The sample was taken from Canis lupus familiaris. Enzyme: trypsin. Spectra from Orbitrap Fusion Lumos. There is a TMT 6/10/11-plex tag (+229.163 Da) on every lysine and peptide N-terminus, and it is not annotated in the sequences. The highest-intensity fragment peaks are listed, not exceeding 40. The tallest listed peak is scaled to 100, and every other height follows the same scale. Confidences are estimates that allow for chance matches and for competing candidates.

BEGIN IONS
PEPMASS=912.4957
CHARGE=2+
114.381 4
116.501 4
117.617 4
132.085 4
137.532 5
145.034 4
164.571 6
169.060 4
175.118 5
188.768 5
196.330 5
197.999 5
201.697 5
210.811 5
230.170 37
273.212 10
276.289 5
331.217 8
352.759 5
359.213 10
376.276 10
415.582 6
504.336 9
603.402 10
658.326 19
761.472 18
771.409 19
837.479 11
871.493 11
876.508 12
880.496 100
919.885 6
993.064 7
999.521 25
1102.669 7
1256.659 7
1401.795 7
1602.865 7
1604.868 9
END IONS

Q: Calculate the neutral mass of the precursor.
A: A neutral mass of 1822.977 Da follows from (m/z − 1.00728) × 2.

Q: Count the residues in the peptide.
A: Residue count: 12.

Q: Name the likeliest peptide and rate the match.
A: ESM(ox)ELLDSAVQK
Conf.: 0.99

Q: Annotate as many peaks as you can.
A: [(376.276, "y1"), (504.336, "y2"), (603.402, "y3"), (761.472, "y5"), (876.508, "y6"), (1102.669, "y8"), (359.213, "b1"), (658.326, "b4-CH4SO"), (771.409, "b5-CH4SO"), (999.521, "b7-CH4SO"), (1256.659, "b10-CH4SO"), (331.217, "a1"), (880.496, "precursor-CH4SO^2+"), (230.170, "cleaved tag")]